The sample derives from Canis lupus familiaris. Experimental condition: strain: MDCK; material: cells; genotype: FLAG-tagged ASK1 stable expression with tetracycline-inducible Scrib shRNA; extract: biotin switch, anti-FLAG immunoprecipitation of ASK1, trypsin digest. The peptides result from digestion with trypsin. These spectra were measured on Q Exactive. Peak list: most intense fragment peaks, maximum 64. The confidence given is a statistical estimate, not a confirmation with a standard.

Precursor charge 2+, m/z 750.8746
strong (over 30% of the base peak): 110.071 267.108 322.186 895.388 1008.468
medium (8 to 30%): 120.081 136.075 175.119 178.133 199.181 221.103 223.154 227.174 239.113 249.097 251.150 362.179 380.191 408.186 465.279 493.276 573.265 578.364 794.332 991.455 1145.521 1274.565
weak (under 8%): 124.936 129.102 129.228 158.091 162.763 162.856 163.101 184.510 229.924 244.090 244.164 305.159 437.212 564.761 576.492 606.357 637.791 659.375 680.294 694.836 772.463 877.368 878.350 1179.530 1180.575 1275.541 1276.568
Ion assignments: 175.119 is y1 +R, 322.186 is y2 +F, 437.212 is y3 +D, 680.294 is y5 +NE, 794.332 is y6 +N, 895.388 is y7 +T, 1008.468 is y8 +I, 1145.521 is y9 +H, 573.265 is y9^2+, 1274.565 is y10 +E, 637.791 is y10^2+, 227.174 is b2 +LL, 493.276 is b4 +EH, 606.357 is b5 +I, 158.091 is y1-NH3, 305.159 is y2-NH3, 877.368 is y7-H2O, 878.350 is y7-NH3, 991.455 is y8-NH3, 564.761 is y9-NH3^2+, 199.181 is a2, 465.279 is a4, 578.364 is a5, 223.154 is internal HI-CO, 239.113 is internal EH-CO, 244.090 is internal NE, 249.097 is internal EH-H2O, 251.150 is internal HI, 267.108 is internal EH, 362.179 is internal LEH-H2O, 380.191 is internal LEH, 110.071 is imm. H, 120.081 is imm. F
Best match: LLEHITNNEDFR
Estimated confidence: 99%
Molecular formula: C65H101N19O22 | Theoretical neutral mass: 1499.7369 Da | Mass error: -1.5 ppm | Share of listed intensity explained: 83% | Backbone bonds with an ion: 9 of 11 | Protein: Protein phosphatase 1B (PPM1B, A0A8C0N3R5) | Protein positions: 75-86 | Taxon: Canis lupus | Measured neutral mass: 1499.735 Da | Cleavage: one end was not made by the enzyme | Order not fixed by the main ion series: N8-E9